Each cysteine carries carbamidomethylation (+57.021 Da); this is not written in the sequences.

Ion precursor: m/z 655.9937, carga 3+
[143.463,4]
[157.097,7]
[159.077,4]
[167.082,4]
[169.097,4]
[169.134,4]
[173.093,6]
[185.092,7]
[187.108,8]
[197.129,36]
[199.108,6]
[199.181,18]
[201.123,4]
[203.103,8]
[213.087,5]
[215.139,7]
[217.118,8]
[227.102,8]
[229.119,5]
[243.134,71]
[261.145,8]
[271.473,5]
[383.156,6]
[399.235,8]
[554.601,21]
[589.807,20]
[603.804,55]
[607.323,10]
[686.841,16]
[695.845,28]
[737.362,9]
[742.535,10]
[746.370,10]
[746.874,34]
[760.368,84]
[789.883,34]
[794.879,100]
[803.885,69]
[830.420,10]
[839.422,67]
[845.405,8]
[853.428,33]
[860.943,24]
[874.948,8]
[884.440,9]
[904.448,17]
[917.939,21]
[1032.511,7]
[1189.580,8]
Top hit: DRNRPYVFSAPSESVEL
Probability: 0.90
Also possible: nothing close
Mods: none; Formula: C86H132N24O29; Mass error: +0.0 ppm; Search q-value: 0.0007; Species: Mus musculus; Precursor neutral mass: 1964.959 Da; Order not fixed by the main ion series: D1-A10, P11-S12, E13-S14
Assignments: 157.097 (internal PS-CO), 159.077 (internal SA), 167.082 (internal PS-H2O), 169.097 (internal AP), 185.092 (internal PS), 187.108 (internal SV), 201.123 (internal VE-CO), 229.119 (internal VE), 243.134 (y2-H2O), 261.145 (y2), 603.804 (b10++), 686.841 (b12-H2O++), 695.845 (b12++), 760.368 (y7), 794.879 (b14-H2O++), 803.885 (b14++), 884.440 (b7-NH3), 917.939 (b16++), 1189.580 (b10-NH3)

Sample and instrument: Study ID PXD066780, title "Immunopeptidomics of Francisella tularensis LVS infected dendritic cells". The analysis was done without digesting the sample with a protease. These spectra were measured on Q Exactive.